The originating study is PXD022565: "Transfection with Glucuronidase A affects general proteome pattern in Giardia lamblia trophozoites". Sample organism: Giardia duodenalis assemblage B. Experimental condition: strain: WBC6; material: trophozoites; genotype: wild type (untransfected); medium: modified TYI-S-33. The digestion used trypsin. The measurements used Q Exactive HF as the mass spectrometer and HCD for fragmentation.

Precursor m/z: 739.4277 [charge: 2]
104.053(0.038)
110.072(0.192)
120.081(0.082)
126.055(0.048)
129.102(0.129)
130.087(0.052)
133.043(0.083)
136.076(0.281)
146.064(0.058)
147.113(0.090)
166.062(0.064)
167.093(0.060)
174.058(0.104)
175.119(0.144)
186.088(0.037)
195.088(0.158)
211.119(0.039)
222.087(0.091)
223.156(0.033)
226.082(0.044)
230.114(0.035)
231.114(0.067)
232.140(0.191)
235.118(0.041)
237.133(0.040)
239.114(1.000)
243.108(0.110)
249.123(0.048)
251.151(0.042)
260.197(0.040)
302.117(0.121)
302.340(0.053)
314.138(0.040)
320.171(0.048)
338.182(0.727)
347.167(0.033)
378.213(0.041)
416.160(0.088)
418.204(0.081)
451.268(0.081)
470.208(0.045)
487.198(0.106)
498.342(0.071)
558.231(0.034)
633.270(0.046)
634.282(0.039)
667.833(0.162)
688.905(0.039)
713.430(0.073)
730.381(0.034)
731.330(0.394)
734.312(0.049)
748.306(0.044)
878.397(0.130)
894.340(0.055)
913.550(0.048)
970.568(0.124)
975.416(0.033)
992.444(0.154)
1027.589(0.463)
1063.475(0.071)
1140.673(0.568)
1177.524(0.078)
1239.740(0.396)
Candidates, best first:
1) THVLGGSISQPIIR, 50%
2) THVLGGSISQPILR, 50%
The I/L forms fit the peaks equally well.
Measured neutral mass: 1476.841 Da
Labelled peaks (first sequence):
Imm-H	110.07
y1	175.12
a2	211.12
internal-HV	237.13
b2	239.11
b3-H2O	320.17
b3	338.18
b4	451.27
y4	498.34
y13++	688.91
y6	713.43
y8	913.55
y9	970.57
y10	1027.59
y11	1140.67
y12	1239.74